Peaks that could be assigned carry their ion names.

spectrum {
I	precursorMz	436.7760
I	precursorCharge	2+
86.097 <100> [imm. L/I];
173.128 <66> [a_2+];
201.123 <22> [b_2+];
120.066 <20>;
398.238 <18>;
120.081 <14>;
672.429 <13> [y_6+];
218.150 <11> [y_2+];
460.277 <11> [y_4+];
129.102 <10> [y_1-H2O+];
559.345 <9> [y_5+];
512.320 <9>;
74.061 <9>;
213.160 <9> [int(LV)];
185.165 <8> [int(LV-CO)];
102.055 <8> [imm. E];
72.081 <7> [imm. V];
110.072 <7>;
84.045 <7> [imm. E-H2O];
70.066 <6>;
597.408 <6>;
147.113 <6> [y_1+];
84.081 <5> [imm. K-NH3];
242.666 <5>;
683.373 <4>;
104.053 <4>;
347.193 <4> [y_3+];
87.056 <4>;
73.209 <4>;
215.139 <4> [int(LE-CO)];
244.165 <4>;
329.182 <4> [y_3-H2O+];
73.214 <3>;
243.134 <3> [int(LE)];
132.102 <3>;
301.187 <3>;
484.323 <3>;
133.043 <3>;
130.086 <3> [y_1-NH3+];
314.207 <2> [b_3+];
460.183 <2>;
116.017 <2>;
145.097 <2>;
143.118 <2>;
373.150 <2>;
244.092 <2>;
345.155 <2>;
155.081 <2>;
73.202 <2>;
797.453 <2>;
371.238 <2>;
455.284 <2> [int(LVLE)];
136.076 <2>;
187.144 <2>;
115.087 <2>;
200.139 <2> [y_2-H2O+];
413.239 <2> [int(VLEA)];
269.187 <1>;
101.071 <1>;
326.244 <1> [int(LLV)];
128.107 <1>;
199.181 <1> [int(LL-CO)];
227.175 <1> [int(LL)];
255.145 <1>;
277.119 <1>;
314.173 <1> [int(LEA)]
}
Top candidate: SLLVLEAK (prob. 99%)
Formula: C40H73N9O12
Calculated monoisotopic mass: 871.5379 Da
Cleavages seen: 6 of 7
Protein: Vacuolar protein-sorting-associated protein 25 (NEMVEDRAFT_v1g161954, A7RRM9)
Location: 151-158
Taxon: Nematostella vectensis
Precursor neutral mass: 871.537 Da
Order not shown by the fragments: S1-L2

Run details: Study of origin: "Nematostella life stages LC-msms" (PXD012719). Organism: Nematostella vectensis. The sample was digested using trypsin. Instrument: Q Exactive. Multiply charged fragments may be listed at their singly charged m/z, since the data were charge-deconvoluted.